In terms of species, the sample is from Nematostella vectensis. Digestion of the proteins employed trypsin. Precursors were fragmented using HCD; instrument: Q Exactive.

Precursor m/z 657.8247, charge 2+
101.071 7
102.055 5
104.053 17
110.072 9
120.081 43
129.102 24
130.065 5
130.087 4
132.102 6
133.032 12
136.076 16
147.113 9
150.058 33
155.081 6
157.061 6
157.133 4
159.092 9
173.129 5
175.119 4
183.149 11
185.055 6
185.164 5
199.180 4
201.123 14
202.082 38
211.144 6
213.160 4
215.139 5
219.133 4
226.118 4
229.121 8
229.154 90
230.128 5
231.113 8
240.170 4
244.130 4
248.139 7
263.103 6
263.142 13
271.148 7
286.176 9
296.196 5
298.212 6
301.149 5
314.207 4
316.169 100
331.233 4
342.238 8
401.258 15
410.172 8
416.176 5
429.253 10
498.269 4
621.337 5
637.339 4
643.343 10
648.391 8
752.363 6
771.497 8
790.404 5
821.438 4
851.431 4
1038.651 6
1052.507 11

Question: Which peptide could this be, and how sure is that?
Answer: SNVDKVFFDLM, probability 0.99

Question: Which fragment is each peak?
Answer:
Imm-M	104.053
Imm-F	120.081
y1	150.058
b2-NH3	185.055
b2	202.082
y2	263.142
b3	301.149
int(FFD)	410.172
b4	416.176
b6	643.343
b7	790.404
b9	1052.507